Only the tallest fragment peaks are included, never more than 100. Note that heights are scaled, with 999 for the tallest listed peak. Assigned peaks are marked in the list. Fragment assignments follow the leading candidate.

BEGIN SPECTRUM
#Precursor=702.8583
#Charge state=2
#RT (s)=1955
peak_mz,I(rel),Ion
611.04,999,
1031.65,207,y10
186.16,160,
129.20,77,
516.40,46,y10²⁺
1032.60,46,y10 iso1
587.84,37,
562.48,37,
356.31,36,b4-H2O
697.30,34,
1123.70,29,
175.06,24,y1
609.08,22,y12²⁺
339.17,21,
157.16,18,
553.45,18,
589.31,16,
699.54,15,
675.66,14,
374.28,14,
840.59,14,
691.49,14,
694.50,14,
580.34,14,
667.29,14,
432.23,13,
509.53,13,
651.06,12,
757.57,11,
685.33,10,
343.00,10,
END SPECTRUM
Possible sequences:
- GMGKPC(+57.02)VSGVGSIR (confidence 90%)
Modified residues: carbamidomethylation on C6 | Chemical formula: C57H101N19O18S2 | Calculated mass: 1403.7013 Da | Precursor error: +0.5 ppm | Intensity explained: 19% | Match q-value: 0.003 | Neutral mass: 1403.702 Da

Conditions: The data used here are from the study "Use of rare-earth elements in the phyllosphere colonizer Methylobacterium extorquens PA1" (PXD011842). Sample origin: Methylorubrum extorquens PA1. Recorded for this sample: strain: PA1; material: bacterial cells. Peptides were generated by digestion with trypsin. The mass spectrometer used was Orbitrap Fusion, with HCD as the fragmentation method. Fragment masses are of low resolution, good to about 0.5 m/z.